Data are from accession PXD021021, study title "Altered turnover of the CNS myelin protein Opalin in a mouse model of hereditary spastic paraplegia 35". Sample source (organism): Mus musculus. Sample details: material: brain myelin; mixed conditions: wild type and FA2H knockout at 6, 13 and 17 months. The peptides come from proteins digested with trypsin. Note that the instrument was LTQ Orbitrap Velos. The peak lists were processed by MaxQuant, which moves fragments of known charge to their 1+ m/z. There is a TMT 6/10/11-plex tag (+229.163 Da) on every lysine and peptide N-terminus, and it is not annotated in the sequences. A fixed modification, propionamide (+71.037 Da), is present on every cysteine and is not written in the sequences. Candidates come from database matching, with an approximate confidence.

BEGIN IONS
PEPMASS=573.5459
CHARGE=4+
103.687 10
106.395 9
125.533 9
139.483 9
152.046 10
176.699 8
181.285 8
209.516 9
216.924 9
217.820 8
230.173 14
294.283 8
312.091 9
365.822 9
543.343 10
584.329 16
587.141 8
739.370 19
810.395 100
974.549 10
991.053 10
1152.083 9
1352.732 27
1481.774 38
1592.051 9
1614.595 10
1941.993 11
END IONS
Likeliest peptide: FSW(+31.99)GAEGQKPGFGYGGR [doubtful]
Annotated peaks: intact tag at 230.17; internal-GQK at 543.34; y9++ at 584.33; b4 at 739.37; b5 at 810.40; y11 at 1352.73; b9 at 1481.77